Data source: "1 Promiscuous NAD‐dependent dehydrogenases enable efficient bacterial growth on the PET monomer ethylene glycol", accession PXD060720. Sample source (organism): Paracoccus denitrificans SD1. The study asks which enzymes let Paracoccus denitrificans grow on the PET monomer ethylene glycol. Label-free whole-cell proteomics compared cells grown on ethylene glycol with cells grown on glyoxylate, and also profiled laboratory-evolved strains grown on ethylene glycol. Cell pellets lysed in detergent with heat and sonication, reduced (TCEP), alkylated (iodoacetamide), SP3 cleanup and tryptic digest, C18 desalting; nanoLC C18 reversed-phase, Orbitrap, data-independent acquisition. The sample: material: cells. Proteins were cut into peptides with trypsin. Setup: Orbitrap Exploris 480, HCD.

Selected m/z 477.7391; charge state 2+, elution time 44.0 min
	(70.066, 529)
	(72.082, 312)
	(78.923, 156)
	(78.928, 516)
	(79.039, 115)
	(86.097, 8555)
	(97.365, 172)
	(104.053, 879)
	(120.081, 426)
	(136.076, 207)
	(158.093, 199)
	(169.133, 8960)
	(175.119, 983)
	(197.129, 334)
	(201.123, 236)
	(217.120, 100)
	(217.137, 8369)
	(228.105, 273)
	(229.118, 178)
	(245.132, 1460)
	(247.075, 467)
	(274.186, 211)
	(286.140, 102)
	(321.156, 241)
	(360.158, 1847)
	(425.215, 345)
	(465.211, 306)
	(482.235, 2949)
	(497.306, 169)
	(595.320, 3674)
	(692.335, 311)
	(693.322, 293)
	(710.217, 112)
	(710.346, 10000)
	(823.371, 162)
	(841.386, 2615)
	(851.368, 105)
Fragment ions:
m/z 86.097: imm(L/I)
m/z 104.053: imm(M)
m/z 136.076: imm(Y)
m/z 158.093: y1-NH3
m/z 175.119: y1
m/z 201.123: int(DL-CO)
m/z 217.137: a2
m/z 229.118: int(DL)
m/z 245.132: b2
m/z 247.075: int(MD)
m/z 286.140: int(DLG)
m/z 321.156: y2-NH3
m/z 360.158: b3
m/z 425.215: y3
m/z 465.211: y4-NH3
m/z 482.235: y4
m/z 595.320: y5
m/z 692.335: y6-H2O
m/z 693.322: y6-NH3
m/z 710.346: y6
m/z 823.371: y7-H2O
m/z 841.386: y7
Best hit: LMDLGSYR
How sure: confident, 99%
Theoretical neutral mass: 953.4641 Da | Intensity explained: 78% | Bond coverage: 6 of 7 | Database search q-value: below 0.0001 | Protein match: Small ribosomal subunit protein uS13 (rpsM, A1B050) | Residues: 81-88 | Organism: Paracoccus denitrificans | Order taken from the database: S6-Y7